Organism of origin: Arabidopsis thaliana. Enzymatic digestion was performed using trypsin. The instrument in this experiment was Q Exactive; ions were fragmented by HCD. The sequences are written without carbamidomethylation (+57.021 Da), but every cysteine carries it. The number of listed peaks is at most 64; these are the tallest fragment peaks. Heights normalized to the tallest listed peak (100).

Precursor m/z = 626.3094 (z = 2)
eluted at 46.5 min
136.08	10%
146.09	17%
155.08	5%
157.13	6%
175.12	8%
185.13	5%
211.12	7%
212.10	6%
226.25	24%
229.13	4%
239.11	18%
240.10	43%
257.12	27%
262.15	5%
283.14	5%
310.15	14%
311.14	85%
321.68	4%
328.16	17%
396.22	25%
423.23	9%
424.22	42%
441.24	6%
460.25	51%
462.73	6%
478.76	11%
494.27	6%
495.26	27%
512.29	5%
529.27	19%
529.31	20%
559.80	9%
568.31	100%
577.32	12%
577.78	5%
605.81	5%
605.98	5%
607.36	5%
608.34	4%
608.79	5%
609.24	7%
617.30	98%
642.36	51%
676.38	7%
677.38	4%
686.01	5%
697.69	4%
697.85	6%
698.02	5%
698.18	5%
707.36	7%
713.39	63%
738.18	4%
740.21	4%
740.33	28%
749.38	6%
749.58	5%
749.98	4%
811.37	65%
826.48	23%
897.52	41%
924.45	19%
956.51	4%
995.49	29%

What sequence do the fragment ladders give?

Charge 2+ and m/z 626.3094 put the neutral mass of the precursor at 1250.604 Da.

y ladder, starting at 19.018 for water plus a proton, read from the C-terminus:
y1 175.12: +156.10 = R
y2 262.15: +87.03 = S
y4 460.25: +198.10 = a gap (could be P + T, in either order)
y? 740.33: +280.08 = an open gap
y? 811.37: +71.04 = A
y? 924.45: +113.08 = L/I
y? 995.49: +71.04 = A
Step from the last y ion to MH+: 256.12 = perhaps Q + Q

The b series is read from the N-terminus and starts from a proton (1.007):
b2 257.12: +256.11 = perhaps Q + Q
b3 328.16: +71.04 = A
b4 441.24: +113.08 = L/I
b5 512.29: +71.05 = A

Putting the steps together: {256.11}ALA{280.08}{198.10}SR. This is not a full sequence. L = Leu or Ile.

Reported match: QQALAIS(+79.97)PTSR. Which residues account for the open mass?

256.11 = QQ (calculated 256.117)
280.08 = IS(+79.97) (calculated 280.082)
198.10 = PT (calculated 198.100)
The peptide's calculated mass is 1250.602 Da.

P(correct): 0.99
Peak annotations:
m/z 157.13: internal AL-CO
m/z 175.12: y(1)
m/z 185.13: internal AL
m/z 229.13: a(2)
m/z 239.11: b(2)-H2O
m/z 240.10: b(2)-NH3
m/z 257.12: b(2)
m/z 262.15: y(2)
m/z 310.15: b(3)-H2O
m/z 311.14: b(3)-NH3
m/z 321.68: y(6)-H3PO4²⁺
m/z 328.16: b(3)
m/z 423.23: b(4)-H2O
m/z 424.22: b(4)-NH3
m/z 441.24: b(4)
m/z 460.25: y(4)
m/z 462.73: y(8)²⁺
m/z 494.27: b(5)-H2O
m/z 495.26: b(5)-NH3
m/z 512.29: b(5)
m/z 529.27: y(5)-H3PO4
m/z 577.32: prec-H3PO4²⁺
m/z 607.36: b(6)-H2O
m/z 608.34: b(6)-NH3
m/z 609.24: y(5)-H2O
m/z 617.30: prec-H2O²⁺
m/z 642.36: y(6)-H3PO4
m/z 713.39: y(7)-H3PO4
m/z 740.33: y(6)
m/z 811.37: y(7)
m/z 826.48: y(8)-H3PO4
m/z 897.52: y(9)-H3PO4
m/z 924.45: y(8)
m/z 995.49: y(9)